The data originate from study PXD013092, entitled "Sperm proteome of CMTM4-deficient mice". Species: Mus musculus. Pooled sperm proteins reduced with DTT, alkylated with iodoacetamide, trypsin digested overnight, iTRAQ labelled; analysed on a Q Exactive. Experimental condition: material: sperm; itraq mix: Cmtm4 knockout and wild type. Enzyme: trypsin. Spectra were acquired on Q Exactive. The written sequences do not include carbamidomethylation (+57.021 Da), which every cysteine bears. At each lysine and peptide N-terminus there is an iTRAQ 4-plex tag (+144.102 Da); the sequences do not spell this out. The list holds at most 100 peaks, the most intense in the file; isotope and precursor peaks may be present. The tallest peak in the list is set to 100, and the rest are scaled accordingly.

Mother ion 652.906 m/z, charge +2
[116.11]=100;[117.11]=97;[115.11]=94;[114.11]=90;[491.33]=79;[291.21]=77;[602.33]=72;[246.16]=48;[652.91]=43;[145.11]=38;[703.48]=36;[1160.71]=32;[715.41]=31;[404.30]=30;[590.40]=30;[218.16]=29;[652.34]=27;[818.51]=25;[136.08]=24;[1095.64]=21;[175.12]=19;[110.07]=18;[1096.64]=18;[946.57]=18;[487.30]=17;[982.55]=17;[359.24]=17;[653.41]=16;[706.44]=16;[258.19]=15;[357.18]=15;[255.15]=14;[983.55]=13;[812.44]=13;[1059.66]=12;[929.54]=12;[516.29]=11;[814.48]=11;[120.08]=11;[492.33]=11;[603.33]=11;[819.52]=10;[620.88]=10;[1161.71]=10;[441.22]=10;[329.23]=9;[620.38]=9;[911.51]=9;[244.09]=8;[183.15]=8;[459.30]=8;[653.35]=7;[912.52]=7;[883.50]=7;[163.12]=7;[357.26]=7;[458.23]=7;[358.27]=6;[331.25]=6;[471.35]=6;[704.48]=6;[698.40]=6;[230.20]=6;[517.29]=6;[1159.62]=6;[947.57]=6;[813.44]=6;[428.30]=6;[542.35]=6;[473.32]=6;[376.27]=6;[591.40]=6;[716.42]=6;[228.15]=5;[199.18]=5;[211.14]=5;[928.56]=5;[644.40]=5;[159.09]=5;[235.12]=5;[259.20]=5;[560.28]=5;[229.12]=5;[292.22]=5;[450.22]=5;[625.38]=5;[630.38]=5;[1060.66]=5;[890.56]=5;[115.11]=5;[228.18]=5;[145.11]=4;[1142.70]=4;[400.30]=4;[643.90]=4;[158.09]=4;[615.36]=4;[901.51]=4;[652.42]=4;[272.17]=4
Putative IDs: {"TIQDLVSLK": "99%"}
PTMs: only the fixed ones; Intensity explained: 69%; Backbone bonds with an ion: 8 of 8; Precursor neutral mass: 1303.797 Da; Order not shown by the fragments: none
Identified fragments: 114.11 [reporter ion], 115.11 [reporter ion], 115.11 [reporter ion], 116.11 [reporter ion], 117.11 [reporter ion], 145.11 [tag ion], 218.16 [a1], 229.12 [internal DL], 244.09 [internal QD], 246.16 [b1], 291.21 [y1], 292.22 [y1 isotope], 331.25 [a2], 357.18 [internal IQD], 359.24 [b2], 404.30 [y2], 459.30 [a3], 473.32 [y3-18], 487.30 [b3], 491.33 [y3], 492.33 [y3 isotope], 590.40 [y4], 591.40 [y4 isotope], 602.33 [b4], 603.33 [b4 isotope], 643.90 [precursor-18^2], 644.40 [precursor-17^2], 652.91 [precursor^2], 653.41 [precursor^2 isotope], 703.48 [y5], 704.48 [y5 isotope], 715.41 [b5], 716.42 [b5 isotope], 814.48 [b6], 818.51 [y6], 819.52 [y6 isotope], 883.50 [b7-18], 901.51 [b7], 928.56 [y7-18], 929.54 [y7-17], 946.57 [y7], 947.57 [y7 isotope], 1059.66 [y8], 1060.66 [y8 isotope]